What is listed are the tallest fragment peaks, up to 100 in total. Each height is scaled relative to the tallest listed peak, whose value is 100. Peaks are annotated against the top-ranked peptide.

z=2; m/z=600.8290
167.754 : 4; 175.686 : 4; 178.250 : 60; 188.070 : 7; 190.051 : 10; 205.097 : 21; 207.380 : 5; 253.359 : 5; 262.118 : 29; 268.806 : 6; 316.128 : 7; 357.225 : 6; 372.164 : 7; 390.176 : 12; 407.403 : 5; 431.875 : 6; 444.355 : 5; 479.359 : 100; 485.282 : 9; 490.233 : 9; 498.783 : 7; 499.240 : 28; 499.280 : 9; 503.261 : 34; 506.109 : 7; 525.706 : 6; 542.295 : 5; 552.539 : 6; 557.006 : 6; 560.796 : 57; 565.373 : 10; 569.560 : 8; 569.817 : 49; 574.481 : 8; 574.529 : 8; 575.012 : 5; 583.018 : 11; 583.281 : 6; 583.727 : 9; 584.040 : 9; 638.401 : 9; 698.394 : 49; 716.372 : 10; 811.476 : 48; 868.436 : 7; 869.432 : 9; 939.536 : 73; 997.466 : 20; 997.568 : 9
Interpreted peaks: 205.097 -> y(1) | 262.118 -> y(2) | 357.225 -> b(3) | 372.164 -> y(3)-H2O | 390.176 -> y(3) | 485.282 -> b(4) | 498.783 -> b(10)++ | 503.261 -> y(4) | 698.394 -> b(7) | 716.372 -> y(7) | 811.476 -> b(8) | 939.536 -> b(9)
Top hit: RTVQGGVLQGW
Posterior probability: 0.99
Not ruled out: nothing close
PTMs: none
Chemical formula: C53H85N17O15
Monoisotopic mass: 1199.6411 Da
Matched intensity: 36%
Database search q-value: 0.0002
Protein match: Zinc finger protein 426 (ZNF426, Q9BUY5)
Position in protein: 100-110
Measured neutral mass: 1199.643 Da

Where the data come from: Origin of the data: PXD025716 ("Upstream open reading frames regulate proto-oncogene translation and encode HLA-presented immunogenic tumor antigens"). The analysed material came from Homo sapiens. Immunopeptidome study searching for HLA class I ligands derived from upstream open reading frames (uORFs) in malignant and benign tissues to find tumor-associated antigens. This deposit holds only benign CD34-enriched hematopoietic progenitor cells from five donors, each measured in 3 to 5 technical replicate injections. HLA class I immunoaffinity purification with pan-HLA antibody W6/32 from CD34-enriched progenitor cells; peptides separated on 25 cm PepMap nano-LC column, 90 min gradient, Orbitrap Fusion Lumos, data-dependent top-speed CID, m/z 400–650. Recorded for this sample: material: CD34-enriched hematopoietic progenitor cells from mobilized blood; clinical group: benign (no hematological malignancy); extract: HLA class I peptides (W6/32 immunoaffinity); method: nano-LC-MS/MS, Orbitrap Fusion Lumos, CID, positive. The peptides were analyzed without enzymatic digestion. Fragmentation = CID.